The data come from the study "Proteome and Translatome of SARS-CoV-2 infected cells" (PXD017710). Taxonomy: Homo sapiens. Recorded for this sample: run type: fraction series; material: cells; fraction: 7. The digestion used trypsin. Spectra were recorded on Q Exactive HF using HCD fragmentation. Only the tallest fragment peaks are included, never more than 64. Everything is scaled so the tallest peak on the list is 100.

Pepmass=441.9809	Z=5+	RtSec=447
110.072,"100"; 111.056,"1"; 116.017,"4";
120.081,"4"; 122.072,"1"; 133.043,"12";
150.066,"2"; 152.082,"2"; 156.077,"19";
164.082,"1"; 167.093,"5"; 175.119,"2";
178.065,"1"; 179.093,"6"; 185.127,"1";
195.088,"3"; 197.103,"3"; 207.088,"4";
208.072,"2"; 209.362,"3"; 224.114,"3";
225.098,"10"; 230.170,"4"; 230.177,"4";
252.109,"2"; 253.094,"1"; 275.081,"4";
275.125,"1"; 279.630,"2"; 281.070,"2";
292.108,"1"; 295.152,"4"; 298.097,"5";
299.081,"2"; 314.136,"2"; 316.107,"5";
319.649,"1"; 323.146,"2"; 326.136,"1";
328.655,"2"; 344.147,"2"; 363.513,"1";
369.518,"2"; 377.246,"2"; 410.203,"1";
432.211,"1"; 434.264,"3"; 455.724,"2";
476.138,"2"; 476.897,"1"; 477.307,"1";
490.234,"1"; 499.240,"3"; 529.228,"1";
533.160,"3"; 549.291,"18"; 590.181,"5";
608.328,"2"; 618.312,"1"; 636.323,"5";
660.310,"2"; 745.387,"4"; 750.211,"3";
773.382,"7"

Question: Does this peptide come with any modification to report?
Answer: Yes, the peptide bears a TMT 6/10/11-plex tag on the N-terminus, carbamidomethylation on C13, carbamidomethylation on C16 and carbamidomethylation on C17.

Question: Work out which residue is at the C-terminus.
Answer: That is histidine (H).

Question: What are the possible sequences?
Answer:
1. [+229.1629]-FGDSHHSHAGGHC[+57.0215]GGC[+57.0215]C[+57.0215]H, firm

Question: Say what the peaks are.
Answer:
- 110.072: immonium H
- 120.081: immonium F
- 133.043: immonium C(cam)
- 156.077: y1
- 167.093: internal GH-CO
- 195.088: internal GH
- 197.103: internal SH-CO
- 207.088: internal SH-H2O
- 225.098: internal SH
- 230.170: intact tag
- 252.109: internal GGH
- 275.081: internal C[+57.0215]GG
- 275.125: internal HH
- 298.097: y2-H2O
- 316.107: y2
- 323.146: internal HAGG
- 434.264: b2
- 455.724: b6 2+
- 476.138: y3
- 490.234: b7-H2O 2+
- 499.240: b7 2+
- 533.160: y4
- 549.291: b3
- 590.181: y5
- 608.328: a4
- 618.312: b4-H2O
- 636.323: b4
- 660.310: b11 2+
- 745.387: a5
- 750.211: y6
- 773.382: b5

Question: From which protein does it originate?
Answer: N-alpha-acetyltransferase 40 (NAA40, Q86UY6), residues 220 to 237.

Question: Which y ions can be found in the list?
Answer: y1, y2, y3, y4, y5 and y6.

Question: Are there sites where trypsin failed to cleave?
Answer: Missed sites: 0.